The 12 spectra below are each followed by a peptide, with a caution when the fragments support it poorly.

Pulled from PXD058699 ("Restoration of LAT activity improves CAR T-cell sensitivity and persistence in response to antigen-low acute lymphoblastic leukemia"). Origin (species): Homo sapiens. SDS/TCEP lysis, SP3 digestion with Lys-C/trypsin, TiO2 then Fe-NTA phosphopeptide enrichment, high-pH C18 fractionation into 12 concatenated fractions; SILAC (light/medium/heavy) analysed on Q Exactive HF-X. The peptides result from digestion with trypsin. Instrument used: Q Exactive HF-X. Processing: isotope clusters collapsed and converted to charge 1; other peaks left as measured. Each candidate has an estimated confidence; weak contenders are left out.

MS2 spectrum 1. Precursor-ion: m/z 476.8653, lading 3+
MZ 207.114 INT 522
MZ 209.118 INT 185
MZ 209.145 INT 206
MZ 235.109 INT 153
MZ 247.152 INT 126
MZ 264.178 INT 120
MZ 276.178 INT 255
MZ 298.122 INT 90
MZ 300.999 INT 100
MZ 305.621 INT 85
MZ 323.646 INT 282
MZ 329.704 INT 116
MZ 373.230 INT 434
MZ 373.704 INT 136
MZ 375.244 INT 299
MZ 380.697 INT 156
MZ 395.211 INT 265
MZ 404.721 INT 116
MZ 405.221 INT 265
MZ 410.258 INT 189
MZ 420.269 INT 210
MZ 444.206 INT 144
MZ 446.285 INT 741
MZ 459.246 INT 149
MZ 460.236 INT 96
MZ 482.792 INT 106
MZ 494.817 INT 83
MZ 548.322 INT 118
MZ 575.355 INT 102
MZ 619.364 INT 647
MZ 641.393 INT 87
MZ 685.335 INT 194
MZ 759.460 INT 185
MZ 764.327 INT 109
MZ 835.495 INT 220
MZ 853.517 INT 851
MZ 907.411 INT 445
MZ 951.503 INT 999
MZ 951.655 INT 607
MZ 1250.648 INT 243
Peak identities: 405.221 is y3 | 235.109 is b2 | 548.322 is b5 | 619.364 is b6 | 207.114 is a2 | 444.206 is precursor-H3PO4 3+
Candidates, best first:
#1 SFILSAS(+79.97)S(+79.97)ATER: tentative
#2 SFILS(+79.97)ASS(+79.97)ATER: speculative
#3 SFILS(+79.97)AS(+79.97)SATER: speculative

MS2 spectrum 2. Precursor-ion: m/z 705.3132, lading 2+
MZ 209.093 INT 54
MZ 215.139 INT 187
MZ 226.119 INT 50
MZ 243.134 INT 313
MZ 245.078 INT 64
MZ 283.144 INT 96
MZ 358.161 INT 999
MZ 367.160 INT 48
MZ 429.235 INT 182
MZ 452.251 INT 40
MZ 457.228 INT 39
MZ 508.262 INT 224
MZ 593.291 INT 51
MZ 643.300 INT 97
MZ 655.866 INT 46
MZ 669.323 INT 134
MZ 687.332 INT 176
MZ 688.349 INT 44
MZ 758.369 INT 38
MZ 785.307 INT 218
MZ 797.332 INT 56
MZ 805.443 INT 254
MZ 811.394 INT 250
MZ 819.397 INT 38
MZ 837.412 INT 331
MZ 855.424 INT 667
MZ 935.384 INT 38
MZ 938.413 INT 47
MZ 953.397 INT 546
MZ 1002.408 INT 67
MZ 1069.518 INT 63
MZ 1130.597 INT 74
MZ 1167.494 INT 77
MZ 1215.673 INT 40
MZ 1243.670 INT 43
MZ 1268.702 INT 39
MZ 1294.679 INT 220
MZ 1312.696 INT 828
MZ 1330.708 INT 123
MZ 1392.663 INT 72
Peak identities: 785.307 is y7 | 953.397 is y9 | 1167.494 is y11 | 243.134 is b2 | 358.161 is b3 | 457.228 is b4 | 687.332 is y7-H3PO4 | 758.369 is y8-H3PO4 | 855.424 is y9-H3PO4 | 935.384 is y9-H2O | 1069.518 is y11-H3PO4 | 215.139 is a2 | 429.235 is a4 | 245.078 is internal ED
Candidates, best first:
#1 IEDVPAPSTS(+79.97)ADK: speculative
#2 IEDVPAPS(+79.97)TSADK: speculative
#3 IEDVPAPST(+79.97)SADK: speculative
Source protein: Nuclear autoantigenic sperm protein (NASP, P49321); Protein's organism: Homo sapiens

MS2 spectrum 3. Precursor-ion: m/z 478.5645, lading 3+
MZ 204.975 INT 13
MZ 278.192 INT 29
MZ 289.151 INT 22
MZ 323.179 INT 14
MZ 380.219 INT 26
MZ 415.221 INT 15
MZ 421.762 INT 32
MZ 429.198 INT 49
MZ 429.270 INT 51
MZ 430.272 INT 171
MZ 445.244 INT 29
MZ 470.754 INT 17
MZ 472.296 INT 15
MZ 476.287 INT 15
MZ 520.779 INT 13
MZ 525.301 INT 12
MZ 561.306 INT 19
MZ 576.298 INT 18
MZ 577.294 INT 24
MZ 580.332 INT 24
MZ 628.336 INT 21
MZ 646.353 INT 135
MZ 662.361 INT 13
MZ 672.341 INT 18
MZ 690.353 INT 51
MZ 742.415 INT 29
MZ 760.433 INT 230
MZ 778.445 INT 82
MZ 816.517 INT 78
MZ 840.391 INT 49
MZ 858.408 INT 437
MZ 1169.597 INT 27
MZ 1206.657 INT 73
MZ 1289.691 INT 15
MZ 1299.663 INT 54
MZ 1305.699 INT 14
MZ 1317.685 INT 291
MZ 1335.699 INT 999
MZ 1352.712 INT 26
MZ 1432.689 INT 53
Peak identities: 577.294 is y6 | 289.151 is y6 2+ | 690.353 is y7 | 429.198 is b7 2+ | 672.341 is y7-H2O | 646.353 is b6-H3PO4 | 840.391 is b7-NH3 | 380.219 is b7-H3PO4 2+
Candidates, best first:
#1 LQT(+79.97)HPSLASQGSK: tentative
#2 LQTHPS(+79.97)LASQGSK: speculative

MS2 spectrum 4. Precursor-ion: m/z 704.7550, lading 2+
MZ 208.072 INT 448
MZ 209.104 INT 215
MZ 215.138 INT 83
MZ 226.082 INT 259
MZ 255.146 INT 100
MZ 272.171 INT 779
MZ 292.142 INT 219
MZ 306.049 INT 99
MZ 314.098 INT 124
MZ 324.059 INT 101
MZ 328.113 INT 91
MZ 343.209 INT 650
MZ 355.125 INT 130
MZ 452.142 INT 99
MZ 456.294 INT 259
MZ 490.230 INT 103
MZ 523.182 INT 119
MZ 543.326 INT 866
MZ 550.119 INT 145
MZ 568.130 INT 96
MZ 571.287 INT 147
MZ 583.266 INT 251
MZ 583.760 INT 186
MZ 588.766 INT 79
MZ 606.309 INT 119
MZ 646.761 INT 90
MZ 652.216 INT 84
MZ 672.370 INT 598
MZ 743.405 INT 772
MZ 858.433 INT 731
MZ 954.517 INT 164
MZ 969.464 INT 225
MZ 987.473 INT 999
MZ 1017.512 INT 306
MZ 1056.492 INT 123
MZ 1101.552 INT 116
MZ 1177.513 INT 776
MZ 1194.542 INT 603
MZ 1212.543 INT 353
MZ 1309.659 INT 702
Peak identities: 272.171 is y2 | 343.209 is y3 | 456.294 is y4 | 543.326 is y5 | 672.370 is y6 | 743.405 is y7 | 858.433 is y8 | 987.473 is y9 | 255.146 is y2-NH3 | 969.464 is y9-H2O | 1056.492 is y10-H3PO4 | 324.059 is b3-H3PO4 | 568.130 is b5-H3PO4
Candidates, best first:
#1 S(+79.97)SS(+79.97)EDAESLAPR: tentative
#2 SS(+79.97)S(+79.97)EDAESLAPR: speculative
#3 S(+79.97)S(+79.97)SEDAESLAPR: speculative
Source protein: La-related protein 7 (LARP7, Q4G0J3); Protein's organism: Homo sapiens

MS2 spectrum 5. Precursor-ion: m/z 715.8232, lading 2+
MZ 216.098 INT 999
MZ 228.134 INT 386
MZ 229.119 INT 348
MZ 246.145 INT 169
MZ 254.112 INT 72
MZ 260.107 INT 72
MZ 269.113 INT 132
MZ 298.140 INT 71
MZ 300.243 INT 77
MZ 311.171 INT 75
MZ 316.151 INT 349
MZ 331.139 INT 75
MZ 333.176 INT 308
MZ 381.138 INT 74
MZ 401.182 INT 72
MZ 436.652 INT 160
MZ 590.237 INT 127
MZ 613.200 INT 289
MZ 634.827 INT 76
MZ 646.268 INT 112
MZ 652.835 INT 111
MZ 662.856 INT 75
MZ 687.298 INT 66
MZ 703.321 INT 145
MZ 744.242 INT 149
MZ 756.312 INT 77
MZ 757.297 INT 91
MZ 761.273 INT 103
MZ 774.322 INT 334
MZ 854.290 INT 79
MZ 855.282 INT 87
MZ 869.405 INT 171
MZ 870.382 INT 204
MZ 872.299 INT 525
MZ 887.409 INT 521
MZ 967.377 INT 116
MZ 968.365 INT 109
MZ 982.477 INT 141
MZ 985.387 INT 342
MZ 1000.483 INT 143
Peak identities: 246.145 is y2 | 333.176 is y3 | 613.200 is b5 | 744.242 is b6 | 872.299 is b7 | 985.387 is b8 | 228.134 is y2-H2O | 229.119 is y2-NH3 | 316.151 is y3-NH3 | 254.112 is b3-H3PO4 | 401.182 is b4-H3PO4 | 646.268 is b6-H3PO4 | 774.322 is b7-H3PO4 | 854.290 is b7-H2O | 855.282 is b7-NH3 | 887.409 is b8-H3PO4 | 967.377 is b8-H2O | 968.365 is b8-NH3 | 1000.483 is b9-H3PO4 | 216.098 is internal SQ | 260.107 is internal MQ
Candidates, best first:
#1 S(+79.97)PSFNMQLISQV: fair
#2 SPS(+79.97)FNMQLISQV: speculative
Source protein: Hyccin 2 (HYCC2, Q8IXS8); Protein's organism: Homo sapiens

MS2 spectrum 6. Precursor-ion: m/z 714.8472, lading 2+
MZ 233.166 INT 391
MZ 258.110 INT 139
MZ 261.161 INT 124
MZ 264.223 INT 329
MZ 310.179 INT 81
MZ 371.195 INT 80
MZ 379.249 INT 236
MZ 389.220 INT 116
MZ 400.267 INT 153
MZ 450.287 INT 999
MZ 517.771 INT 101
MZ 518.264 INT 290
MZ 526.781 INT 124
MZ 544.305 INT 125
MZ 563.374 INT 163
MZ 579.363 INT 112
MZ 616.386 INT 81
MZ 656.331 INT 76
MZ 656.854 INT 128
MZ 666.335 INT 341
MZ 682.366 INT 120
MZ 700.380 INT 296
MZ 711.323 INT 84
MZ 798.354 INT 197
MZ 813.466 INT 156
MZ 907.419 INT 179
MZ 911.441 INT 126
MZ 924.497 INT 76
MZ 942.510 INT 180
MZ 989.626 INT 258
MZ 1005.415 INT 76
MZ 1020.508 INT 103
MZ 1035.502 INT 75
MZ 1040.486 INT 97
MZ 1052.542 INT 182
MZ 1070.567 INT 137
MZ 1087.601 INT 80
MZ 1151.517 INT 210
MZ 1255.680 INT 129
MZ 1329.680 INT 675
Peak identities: 400.267 is y3 | 711.323 is y6 | 798.354 is y7 | 911.441 is y8 | 1040.486 is y9 | 261.161 is b2 | 389.220 is b3 | 518.264 is b4 | 813.466 is y8-H3PO4 | 942.510 is y9-H3PO4 | 1070.567 is y10-H3PO4 | 1151.517 is y10-NH3 | 233.166 is a2 | 371.195 is internal IQE
Candidates, best first:
#1 FIQELSGSS(+79.97)PKR: good
#2 FIQELSGS(+79.97)SPKR: speculative
Mods: phosphorylation on S9; Precursor mass error: -0.8 ppm; Source protein: Transcription factor AP-4 (TFAP4, Q01664); Protein's organism: Homo sapiens; Order not shown by the fragments: F1-I2, G7-S9, P10-R12

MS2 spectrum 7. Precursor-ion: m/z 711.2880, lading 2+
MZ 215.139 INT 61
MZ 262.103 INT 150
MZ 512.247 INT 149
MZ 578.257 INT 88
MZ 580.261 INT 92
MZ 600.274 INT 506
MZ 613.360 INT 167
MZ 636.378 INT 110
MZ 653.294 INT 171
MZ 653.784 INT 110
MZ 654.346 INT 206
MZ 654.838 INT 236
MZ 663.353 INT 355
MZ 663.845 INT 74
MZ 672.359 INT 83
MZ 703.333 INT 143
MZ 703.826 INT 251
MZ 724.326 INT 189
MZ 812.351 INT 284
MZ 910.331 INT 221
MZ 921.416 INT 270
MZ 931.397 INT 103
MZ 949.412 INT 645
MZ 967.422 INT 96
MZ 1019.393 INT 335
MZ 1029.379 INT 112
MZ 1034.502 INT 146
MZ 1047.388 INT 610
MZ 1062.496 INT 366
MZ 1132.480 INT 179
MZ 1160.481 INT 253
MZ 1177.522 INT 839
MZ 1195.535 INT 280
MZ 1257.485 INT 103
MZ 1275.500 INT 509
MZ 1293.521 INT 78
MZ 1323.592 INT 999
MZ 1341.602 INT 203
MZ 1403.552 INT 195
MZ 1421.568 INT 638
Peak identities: 262.103 is y2 | 512.247 is y4 | 724.326 is y6 | 910.331 is b8 | 1047.388 is b9 | 1160.481 is b10 | 1275.500 is b11 | 600.274 is b6-H3PO4 | 812.351 is b8-H3PO4 | 949.412 is b9-H3PO4 | 1029.379 is b9-H2O | 1062.496 is b10-H3PO4 | 1177.522 is b11-H3PO4 | 1257.485 is b11-H2O | 1019.393 is a9 | 1132.480 is a10 | 1421.568 is precursor | 578.257 is internal PDHLD
Candidates, best first:
#1 STGRES(+79.97)PDHLDQ: fair
#2 S(+79.97)TGRESPDHLDQ: speculative
Source protein: Cell surface A33 antigen (GPA33, Q99795); Protein's organism: Homo sapiens

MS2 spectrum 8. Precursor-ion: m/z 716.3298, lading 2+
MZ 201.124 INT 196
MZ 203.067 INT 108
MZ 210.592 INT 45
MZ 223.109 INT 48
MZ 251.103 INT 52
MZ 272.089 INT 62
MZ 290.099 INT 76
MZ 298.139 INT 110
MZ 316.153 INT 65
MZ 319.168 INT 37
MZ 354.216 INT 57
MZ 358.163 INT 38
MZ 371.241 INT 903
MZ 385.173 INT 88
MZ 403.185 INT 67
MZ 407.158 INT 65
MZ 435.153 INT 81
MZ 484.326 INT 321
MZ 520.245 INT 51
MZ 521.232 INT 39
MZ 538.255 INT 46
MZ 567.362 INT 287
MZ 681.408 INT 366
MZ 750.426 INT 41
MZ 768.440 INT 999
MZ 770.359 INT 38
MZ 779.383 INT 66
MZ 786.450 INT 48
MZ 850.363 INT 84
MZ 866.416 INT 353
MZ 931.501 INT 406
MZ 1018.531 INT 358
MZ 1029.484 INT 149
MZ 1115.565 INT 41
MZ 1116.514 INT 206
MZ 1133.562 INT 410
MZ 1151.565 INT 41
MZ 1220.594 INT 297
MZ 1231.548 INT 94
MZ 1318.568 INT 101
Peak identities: 371.241 is y3 | 484.326 is y4 | 779.383 is y6 | 866.416 is y7 | 1029.484 is y8 | 1116.514 is y9 | 1231.548 is y10 | 1318.568 is y11 | 201.124 is b2 | 316.153 is b3 | 403.185 is b4 | 354.216 is y3-NH3 | 567.362 is y5-H3PO4 | 681.408 is y6-H3PO4 | 768.440 is y7-H3PO4 | 931.501 is y8-H3PO4 | 1018.531 is y9-H3PO4 | 1133.562 is y10-H3PO4 | 1220.594 is y11-H3PO4 | 298.139 is b3-H2O | 385.173 is b4-H2O | 850.363 is b8-H3PO4 | 203.067 is internal SD | 223.109 is internal SY-CO | 251.103 is internal SY | 272.089 is internal SDS-H2O | 290.099 is internal SDS
Candidates, best first:
#1 LSDSYSNT(+79.97)LPVR: firm
Mods: phosphorylation on T8; Precursor mass error: +0.5 ppm; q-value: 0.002; Source protein: BAR/IMD domain-containing adapter protein 2 (BAIAP2, Q9UQB8); Protein's organism: Homo sapiens; Order not shown by the fragments: N7-T8, P10-R12

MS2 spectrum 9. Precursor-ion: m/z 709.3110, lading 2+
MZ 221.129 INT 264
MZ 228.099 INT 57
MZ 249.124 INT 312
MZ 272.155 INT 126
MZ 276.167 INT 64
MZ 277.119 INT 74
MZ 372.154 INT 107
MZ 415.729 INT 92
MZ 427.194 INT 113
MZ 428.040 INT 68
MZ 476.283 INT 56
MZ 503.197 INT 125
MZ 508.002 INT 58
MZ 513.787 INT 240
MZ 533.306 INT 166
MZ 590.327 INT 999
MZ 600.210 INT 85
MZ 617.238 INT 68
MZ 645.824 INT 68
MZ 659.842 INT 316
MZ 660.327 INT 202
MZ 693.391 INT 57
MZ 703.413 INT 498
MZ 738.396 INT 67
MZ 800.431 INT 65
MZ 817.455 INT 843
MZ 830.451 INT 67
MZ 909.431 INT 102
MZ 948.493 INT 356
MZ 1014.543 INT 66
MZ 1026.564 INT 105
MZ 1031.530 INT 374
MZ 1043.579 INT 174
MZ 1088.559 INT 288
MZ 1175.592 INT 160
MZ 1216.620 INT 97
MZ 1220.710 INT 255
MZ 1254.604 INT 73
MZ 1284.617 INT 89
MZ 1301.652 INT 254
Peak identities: 276.167 is y2 | 476.283 is y4 | 533.306 is y5 | 590.327 is y6 | 703.413 is y7 | 817.455 is y8 | 948.493 is y9 | 800.431 is y8-NH3 | 1031.530 is y10-H3PO4 | 1088.559 is y11-H3PO4 | 1175.592 is y12-H3PO4 | 372.154 is b5-H3PO4 | 503.197 is b6-H3PO4 | 617.238 is b7-H3PO4 | 660.327 is precursor-H3PO4 2+
Candidates, best first:
#1 SGSGT(+79.97)MNLGGSLTR: fair
#2 SGS(+79.97)GTMNLGGSLTR: speculative
#3 S(+79.97)GSGTMNLGGSLTR: speculative
Source protein: F-actin-capping protein subunit beta (CAPZB, P47756); Protein's organism: Homo sapiens

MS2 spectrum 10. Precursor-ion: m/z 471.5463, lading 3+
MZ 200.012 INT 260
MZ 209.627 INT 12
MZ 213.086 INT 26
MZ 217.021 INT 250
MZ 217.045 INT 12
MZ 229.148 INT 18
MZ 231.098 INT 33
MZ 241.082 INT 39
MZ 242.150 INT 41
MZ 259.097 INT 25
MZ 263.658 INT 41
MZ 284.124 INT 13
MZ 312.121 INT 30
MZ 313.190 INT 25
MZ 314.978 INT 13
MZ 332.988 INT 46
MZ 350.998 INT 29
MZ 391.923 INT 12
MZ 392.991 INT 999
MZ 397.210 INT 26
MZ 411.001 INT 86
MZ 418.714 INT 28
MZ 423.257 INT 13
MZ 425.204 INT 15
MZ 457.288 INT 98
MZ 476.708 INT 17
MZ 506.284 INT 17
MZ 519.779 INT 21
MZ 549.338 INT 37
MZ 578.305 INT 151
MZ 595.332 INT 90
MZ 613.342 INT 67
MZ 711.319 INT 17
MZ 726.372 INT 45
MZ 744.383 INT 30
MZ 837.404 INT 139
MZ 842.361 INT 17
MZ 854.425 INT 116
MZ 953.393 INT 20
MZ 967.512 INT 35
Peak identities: 457.288 is y4 | 229.148 is y4 2+ | 711.319 is y6 | 842.361 is y7 | 263.658 is y5-H3PO4 2+ | 613.342 is y6-H3PO4 | 744.383 is y7-H3PO4 | 953.393 is y8-NH3 | 476.708 is y8-H2O 2+ | 241.082 is b2-H2O | 312.121 is b3-H2O | 425.204 is b4-H2O | 231.098 is a2
Candidates, best first:
#1 EEALQMSS(+79.97)PGRK: good
Mods: phosphorylation on S8; Precursor mass error: +0.3 ppm; Source protein: Putative Polycomb group protein ASXL2 (ASXL2, Q76L83); Protein's organism: Homo sapiens; Order not shown by the fragments: E1-Q5, S7-S8, P9-K12

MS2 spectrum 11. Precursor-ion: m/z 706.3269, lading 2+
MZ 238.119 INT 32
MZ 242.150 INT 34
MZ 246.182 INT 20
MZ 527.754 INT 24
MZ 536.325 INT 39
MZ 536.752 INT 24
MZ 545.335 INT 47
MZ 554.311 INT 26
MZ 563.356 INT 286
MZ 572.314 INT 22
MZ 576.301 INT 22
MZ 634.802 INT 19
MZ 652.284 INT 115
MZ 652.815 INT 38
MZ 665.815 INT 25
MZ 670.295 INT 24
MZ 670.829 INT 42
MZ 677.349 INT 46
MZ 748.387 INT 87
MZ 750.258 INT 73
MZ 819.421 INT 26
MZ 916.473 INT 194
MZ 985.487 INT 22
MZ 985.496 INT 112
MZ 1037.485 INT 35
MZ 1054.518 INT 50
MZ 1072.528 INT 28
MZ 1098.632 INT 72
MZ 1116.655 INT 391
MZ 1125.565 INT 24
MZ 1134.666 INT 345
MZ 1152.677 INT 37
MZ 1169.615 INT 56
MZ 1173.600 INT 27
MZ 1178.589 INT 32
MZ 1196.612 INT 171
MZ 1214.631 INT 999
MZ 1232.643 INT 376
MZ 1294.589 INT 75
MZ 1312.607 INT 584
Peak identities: 246.182 is y2 | 576.301 is y5 | 677.349 is y6 | 748.387 is y7 | 819.421 is y8 | 916.473 is y9 | 242.150 is b3 | 985.496 is y10-H3PO4 | 1072.528 is y11-H3PO4
Candidates, best first:
#1 AVASS(+79.97)PAATNSEVK: fair
#2 AVAS(+79.97)SPAATNSEVK: speculative
Source protein: Calmodulin-regulated spectrin-associated protein 3 (CAMSAP3, Q9P1Y5); Protein's organism: Homo sapiens

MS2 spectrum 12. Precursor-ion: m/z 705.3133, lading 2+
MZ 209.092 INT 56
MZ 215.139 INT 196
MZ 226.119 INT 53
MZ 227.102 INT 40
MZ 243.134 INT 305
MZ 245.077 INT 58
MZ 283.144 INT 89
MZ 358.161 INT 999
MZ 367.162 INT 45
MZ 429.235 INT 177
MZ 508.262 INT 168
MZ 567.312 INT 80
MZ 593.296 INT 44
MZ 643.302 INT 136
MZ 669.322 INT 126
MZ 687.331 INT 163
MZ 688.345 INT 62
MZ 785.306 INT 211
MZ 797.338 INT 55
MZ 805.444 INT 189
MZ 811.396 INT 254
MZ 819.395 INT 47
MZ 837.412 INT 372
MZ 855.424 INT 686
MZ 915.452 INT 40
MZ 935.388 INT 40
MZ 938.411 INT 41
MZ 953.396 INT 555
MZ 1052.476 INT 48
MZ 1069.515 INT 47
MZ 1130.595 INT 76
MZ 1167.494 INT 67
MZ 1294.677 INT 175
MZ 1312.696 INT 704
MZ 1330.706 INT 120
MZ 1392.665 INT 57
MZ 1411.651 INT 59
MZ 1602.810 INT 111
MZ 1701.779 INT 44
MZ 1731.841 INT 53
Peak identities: 785.306 is y7 | 953.396 is y9 | 1052.476 is y10 | 1167.494 is y11 | 243.134 is b2 | 358.161 is b3 | 687.331 is y7-H3PO4 | 855.424 is y9-H3PO4 | 935.388 is y9-H2O | 1069.515 is y11-H3PO4 | 215.139 is a2 | 245.077 is internal ED | 688.345 is y7-H3PO4 isotope
Candidates, best first:
#1 IEDVPAPSTS(+79.97)ADK: speculative
#2 IEDVPAPS(+79.97)TSADK: speculative
#3 IEDVPAPST(+79.97)SADK: speculative
Source protein: Nuclear autoantigenic sperm protein (NASP, P49321); Protein's organism: Homo sapiens